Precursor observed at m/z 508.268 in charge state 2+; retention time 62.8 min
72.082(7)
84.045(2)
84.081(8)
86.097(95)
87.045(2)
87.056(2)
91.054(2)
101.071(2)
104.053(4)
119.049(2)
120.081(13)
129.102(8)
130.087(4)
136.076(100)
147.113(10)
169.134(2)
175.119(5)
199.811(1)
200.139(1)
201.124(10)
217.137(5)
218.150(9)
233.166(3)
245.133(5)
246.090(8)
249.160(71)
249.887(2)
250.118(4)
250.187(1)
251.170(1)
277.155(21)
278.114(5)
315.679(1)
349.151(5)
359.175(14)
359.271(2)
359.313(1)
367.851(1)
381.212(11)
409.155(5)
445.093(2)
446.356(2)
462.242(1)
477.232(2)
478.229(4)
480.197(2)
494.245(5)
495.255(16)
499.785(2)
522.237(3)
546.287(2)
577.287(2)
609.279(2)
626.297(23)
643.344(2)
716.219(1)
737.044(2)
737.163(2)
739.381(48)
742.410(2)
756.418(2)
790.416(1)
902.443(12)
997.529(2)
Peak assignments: 147.113 y1, 218.150 y2, 381.212 y3, 495.255 y4, 626.297 y5, 739.381 y6, 902.443 y7, 277.155 b2, 129.102 y1-H2O, 130.087 y1-NH3, 200.139 y2-H2O, 201.124 y2-NH3, 478.229 y4-NH3, 249.160 a2, 217.137 int LM-CO, 245.133 int LM, 246.090 int MN, 250.118 int NY-CO, 278.114 int NY, 349.151 int NYA, 359.175 int LMN, 409.155 int MNY, 522.237 int YLMN, 84.081 K-NH3 immonium, 86.097 L/I immonium, 87.056 N immonium, 104.053 M immonium, 136.076 Y immonium
ID: LYLMNYAK
Conf.: confident, 99%
Calculated monoisotopic mass: 1014.5208 Da
Intensity explained: 86%
Precursor neutral mass: 1014.521 Da

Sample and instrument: This sample is of Homo sapiens origin. Sample details: material: cells; genotype: EGFR T1041A; treatment: EGF; extract: EGFR immunoprecipitate; method: AP-MS, Q Exactive. Fragment ions were generated by HCD.